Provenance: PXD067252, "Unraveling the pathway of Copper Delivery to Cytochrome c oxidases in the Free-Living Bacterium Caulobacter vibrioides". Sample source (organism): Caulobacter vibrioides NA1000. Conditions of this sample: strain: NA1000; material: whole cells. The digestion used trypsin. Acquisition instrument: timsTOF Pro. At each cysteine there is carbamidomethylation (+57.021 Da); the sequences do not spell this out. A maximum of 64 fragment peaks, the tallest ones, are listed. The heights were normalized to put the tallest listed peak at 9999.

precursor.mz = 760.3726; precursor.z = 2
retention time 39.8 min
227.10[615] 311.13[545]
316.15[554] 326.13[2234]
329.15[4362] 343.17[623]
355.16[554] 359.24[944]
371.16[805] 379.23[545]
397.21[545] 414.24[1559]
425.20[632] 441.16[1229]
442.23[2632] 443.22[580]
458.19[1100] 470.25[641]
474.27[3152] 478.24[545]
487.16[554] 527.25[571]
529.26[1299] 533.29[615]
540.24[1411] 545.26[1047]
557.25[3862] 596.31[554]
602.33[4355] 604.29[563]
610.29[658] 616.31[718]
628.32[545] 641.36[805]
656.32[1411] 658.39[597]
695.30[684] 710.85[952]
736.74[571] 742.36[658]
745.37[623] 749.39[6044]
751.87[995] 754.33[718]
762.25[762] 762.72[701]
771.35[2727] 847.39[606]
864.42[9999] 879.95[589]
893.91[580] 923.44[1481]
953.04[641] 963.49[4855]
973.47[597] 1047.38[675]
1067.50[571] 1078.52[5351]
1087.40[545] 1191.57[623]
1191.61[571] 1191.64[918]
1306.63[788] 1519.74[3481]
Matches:
1) VNDLDVDFQDLAR	99%
Formula: C65H102N18O24
Calculated mass: 1518.7314 Da
Mass error: -0.5 ppm
Matched intensity: 65%
Cleavages seen: 10 of 12
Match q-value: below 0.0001
Precursor neutral mass: 1518.731 Da
Identified fragments:
- b3, 329.15
- y3, 359.24
- b4-NH3, 425.20
- b4, 442.23
- int NDLD, 458.19
- y4, 474.27
- a5, 529.26
- b5, 557.25
- y10^2, 596.31
- y5, 602.33
- b6, 656.32
- y12^2, 710.85
- y6, 749.39
- b7-NH3, 754.33
- b7, 771.35
- y7-NH3, 847.39
- y7, 864.42
- y8, 963.49
- y9, 1078.52
- y10, 1191.61
- y11, 1306.63
- parent, 1519.74